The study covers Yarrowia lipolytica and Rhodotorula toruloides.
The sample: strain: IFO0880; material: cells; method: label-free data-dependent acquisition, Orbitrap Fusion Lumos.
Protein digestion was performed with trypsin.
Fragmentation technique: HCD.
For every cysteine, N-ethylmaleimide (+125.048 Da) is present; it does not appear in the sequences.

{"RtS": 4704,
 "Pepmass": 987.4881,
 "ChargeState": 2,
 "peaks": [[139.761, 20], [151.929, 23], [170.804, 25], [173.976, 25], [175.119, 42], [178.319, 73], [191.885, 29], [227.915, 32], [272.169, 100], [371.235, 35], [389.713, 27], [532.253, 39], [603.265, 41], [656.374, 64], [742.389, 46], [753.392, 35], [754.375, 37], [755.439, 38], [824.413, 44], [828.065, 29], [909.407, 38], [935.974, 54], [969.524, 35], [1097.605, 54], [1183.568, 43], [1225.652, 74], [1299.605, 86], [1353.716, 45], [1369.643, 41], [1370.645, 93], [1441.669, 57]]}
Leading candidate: EWTGFQQQDVVGDLVPR
How sure: secure, 99%
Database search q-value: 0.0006
Precursor neutral mass: 1972.962 Da
Order taken from the database: E1-F5, D9-V10, G12-L14
Explained peaks:
| m/z | ion |
|---|---|
| 175.12 | y1 |
| 272.17 | y2 |
| 371.24 | y3 |
| 656.37 | y6 |
| 755.44 | y7 |
| 969.52 | y9 |
| 1097.61 | y10 |
| 1225.65 | y11 |
| 1353.72 | y12 |
| 742.39 | y13-NH3^2 |
| 603.27 | b5-H2O |
| 532.25 | internal FQQQ |